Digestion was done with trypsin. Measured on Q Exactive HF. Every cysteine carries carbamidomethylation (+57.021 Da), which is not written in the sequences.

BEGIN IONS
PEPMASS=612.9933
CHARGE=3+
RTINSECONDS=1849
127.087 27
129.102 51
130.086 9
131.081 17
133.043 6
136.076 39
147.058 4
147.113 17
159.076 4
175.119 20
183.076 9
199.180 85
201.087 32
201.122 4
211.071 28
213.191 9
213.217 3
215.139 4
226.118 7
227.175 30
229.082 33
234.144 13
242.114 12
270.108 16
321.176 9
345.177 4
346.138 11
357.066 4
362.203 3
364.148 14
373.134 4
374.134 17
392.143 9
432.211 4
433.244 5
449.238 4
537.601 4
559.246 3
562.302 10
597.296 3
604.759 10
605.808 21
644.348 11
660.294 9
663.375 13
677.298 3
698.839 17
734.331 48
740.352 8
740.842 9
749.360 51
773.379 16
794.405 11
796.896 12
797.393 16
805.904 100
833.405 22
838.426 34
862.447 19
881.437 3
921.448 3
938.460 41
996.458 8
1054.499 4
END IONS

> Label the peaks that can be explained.
- 175.119: y1
- 644.348: y5
- 838.426: y7
- 1054.499: y9
- 605.808: y10++
- 698.839: y12++
- 749.360: y13++
- 805.904: y14++
- 537.601: y14+++
- 862.447: y15++
- 227.175: b2
- 597.296: y10-NH3++
- 740.352: y13-H2O++
- 740.842: y13-NH3++
- 796.896: y14-H2O++
- 797.393: y14-NH3++
- 199.180: a2
- 215.139: internal IT

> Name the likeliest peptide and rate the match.
LIITADRTDGHQNNLR (prob. 0.99)